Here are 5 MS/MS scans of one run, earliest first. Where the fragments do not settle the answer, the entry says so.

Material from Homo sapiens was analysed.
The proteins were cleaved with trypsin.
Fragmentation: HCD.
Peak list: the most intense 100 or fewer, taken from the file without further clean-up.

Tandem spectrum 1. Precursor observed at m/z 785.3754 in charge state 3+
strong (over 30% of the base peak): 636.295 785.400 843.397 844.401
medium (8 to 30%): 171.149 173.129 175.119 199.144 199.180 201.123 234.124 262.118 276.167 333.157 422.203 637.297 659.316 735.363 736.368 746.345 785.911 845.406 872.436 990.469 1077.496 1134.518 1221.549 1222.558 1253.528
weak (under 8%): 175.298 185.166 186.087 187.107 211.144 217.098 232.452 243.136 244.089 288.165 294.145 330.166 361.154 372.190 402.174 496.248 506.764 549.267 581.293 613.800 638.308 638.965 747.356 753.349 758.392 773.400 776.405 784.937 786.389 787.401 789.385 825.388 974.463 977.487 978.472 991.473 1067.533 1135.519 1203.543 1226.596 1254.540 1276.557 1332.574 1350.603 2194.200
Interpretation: NFASVQGVSLESGSFPSYSAYR isolated at M+1 (prob. 90%)
Formula: C105H153N27O35; From protein: Collagen alpha-1(XII) chain (COL12A1, Q99715); Residues: 2533-2554; Protein's organism: Homo sapiens; Order not fixed by the main ion series: N1-F2, S4-G7, V8-L10, S19-Y21
Assignments: 173.129 is int(SL-CO) | 175.119 is y1 | 186.087 is int(QG) | 187.107 is int(SV) | 201.123 is int(SL) | 234.124 is a2 | 243.136 is int(LE) | 262.118 is b2 | 330.166 is y5^2 | 333.157 is b3 | 372.190 is int(SVQG) | 402.174 is b4-H2O | 422.203 is y7^2 | 496.248 is y4 | 659.316 is y5 | 746.345 is y6 | 747.356 is y6 M+1 | 825.388 is y15^2 | 843.397 is y7 | 844.401 is y7 M+1 | 845.406 is y7 M+2 | 872.436 is b9-H2O | 990.469 is y8 | 991.473 is y8 M+1 | 1077.496 is y9 | 1134.518 is y10 | 1135.519 is y10 M+1 | 1203.543 is y11-H2O | 1221.549 is y11 | 1222.558 is y11 M+1 | 1332.574 is y12-H2O | 1350.603 is y12

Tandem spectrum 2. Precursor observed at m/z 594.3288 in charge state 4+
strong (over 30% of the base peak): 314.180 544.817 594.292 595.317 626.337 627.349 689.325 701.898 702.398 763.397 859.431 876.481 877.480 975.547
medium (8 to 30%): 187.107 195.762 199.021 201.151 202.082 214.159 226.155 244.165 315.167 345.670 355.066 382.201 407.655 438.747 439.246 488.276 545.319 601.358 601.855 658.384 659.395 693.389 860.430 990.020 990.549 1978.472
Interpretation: GLPKNSFN(+0.98)ISNLLVLHLSHNR (prob. 50%) / GLPKN(+0.98)SFNISNLLVLHLSHNR (prob. 45%)
These differ only in where the modification sits.
From protein: Prolargin (PRELP, P51888); Residues: 282-302; Protein's organism: Homo sapiens
Assignments under the best match: 202.082 is int(NS) | 226.155 is int(PK) | 315.167 is int(ISN) | 382.201 is y6^2 | 438.747 is y7^2 | 439.246 is y7^2 M+1 | 488.276 is y8^2 | 544.817 is y9^2 | 545.319 is y9^2 M+1 | 601.358 is y10^2 | 601.855 is y10^2 M+1 | 626.337 is y5 | 658.384 is y11^2 | 689.325 is int(PKNSFN(+0.98)) | 693.389 is y12-NH3^2 | 701.898 is y12^2 | 702.398 is y12^2 M+1 | 763.397 is y6 | 859.431 is b8 | 860.430 is b8 M+1 | 876.481 is y7 | 877.480 is y7 M+1 | 975.547 is y8 | 990.020 is y17^2

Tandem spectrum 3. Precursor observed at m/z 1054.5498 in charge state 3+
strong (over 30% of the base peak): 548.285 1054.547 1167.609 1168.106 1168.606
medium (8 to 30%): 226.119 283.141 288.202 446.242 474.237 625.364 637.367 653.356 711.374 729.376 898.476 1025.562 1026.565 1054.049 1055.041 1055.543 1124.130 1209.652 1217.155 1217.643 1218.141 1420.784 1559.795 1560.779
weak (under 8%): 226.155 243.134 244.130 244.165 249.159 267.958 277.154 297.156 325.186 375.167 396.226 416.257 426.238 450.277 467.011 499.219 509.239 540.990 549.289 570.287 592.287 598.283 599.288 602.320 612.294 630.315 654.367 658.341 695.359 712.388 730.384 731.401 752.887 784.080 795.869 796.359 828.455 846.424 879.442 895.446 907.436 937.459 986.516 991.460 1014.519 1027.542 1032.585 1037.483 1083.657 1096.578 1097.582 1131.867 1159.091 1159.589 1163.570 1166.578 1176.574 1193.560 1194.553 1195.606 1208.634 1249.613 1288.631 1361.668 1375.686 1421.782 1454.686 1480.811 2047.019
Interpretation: VAN(+0.98)GSSLVVPQGGQGTIDTAVLHLDTNLDIR (prob. 90%)
Formula: C135H225N39O48; From protein: Chondroitin sulfate proteoglycan 4 (CSPG4, Q6UVK1); Residues: 1129-1159; Protein's organism: Homo sapiens; Order not fixed by the main ion series: V1-L7, P10-G13, Q14-D18, T19-V21, H23-L24, T26-D29, I30-R31
Assignments: 283.141 is int(PQG) | 288.202 is y2 | 325.186 is int(VPQ) | 499.219 is b6-H2O | 612.294 is b7-H2O | 630.315 is b7 | 711.374 is b8-H2O | 729.376 is b8 | 730.384 is b8 M+1 | 731.401 is y6 | 828.455 is b9 | 846.424 is y7 | 1054.547 is prec^3 | 1096.578 is y9 | 1097.582 is y9 M+1 | 1159.091 is y22-NH3^2 | 1159.589 is y22-NH3^2 M+1 | 1167.609 is b13 | 1168.606 is b13 M+1 | 1208.634 is y23-NH3^2 | 1209.652 is y10 | 1217.155 is y23^2 | 1480.811 is y13

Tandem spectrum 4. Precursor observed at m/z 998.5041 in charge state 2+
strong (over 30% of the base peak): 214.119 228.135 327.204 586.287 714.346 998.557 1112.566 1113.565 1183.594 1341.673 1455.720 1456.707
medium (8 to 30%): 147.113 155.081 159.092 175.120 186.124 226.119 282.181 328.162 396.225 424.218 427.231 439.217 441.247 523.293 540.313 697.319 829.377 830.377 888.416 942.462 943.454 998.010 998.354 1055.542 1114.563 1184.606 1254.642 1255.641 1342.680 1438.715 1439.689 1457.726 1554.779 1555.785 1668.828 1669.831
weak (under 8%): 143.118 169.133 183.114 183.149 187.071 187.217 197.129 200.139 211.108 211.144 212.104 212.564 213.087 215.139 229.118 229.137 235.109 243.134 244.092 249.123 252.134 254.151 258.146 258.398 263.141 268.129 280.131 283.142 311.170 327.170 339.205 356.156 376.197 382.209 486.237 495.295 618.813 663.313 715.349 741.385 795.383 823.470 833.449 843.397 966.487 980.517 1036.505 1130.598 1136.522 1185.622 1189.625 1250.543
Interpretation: INVNVNSAAGLLDQFYEK isolated at M+1 (prob. 90%)
Formula: C89H139N23O29; From protein: Sushi repeat-containing protein SRPX2 (SRPX2, O60687); Residues: 324-341; Protein's organism: Homo sapiens; Order not fixed by the main ion series: I1-N2, Y16-E17
Assignments: 147.113 is y1 | 186.124 is int(NV-CO) | 200.139 is a2 | 211.108 is b2-NH3 | 214.119 is int(NV) | 228.135 is b2 | 229.118 is int(LD) | 229.137 is b2 M+1 | 244.092 is int(DQ) | 258.146 is y2-H2O | 327.204 is b3 | 328.162 is int(NVN) | 424.218 is b4-NH3 | 427.231 is int(NVNV) | 439.217 is y3 | 441.247 is b4 | 523.293 is b5-NH3 | 540.313 is b5 | 586.287 is y4 | 618.813 is y11-H2O^2 | 697.319 is y5-NH3 | 714.346 is y5 | 715.349 is y5 M+1 | 741.385 is b7 | 829.377 is y6 | 830.377 is y6 M+1 | 942.462 is y7 | 998.010 is prec^2 | 1055.542 is y8 | 1112.566 is y9 | 1113.565 is y9 M+1 | 1114.563 is y9 M+2 | 1183.594 is y10 | 1184.606 is y10 M+1 | 1254.642 is y11 | 1255.641 is y11 M+1 | 1341.673 is y12 | 1342.680 is y12 M+1 | 1455.720 is y13 | 1554.779 is y14 | 1555.785 is y14 M+1 | 1668.828 is y15 | 1669.831 is y15 M+1

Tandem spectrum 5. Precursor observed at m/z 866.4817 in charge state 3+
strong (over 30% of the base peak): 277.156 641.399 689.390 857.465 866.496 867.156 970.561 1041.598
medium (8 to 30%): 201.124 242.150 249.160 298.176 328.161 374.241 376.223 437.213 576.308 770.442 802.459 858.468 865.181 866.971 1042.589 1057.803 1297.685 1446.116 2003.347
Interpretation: IYVAELIQQLQQQALSEPAVVQK isolated at M+1 (prob. 80%)
Assignments: 201.124 is int(LS) | 242.150 is int(IQ) | 249.160 is a2 | 277.156 is b2 | 328.161 is int(QQA) | 374.241 is y3 | 376.223 is b3 | 576.308 is b5 | 641.399 is y6 | 689.390 is b6 | 770.442 is y7 | 857.465 is y8 | 858.468 is y8 M+1 | 970.561 is y9 | 1041.598 is y10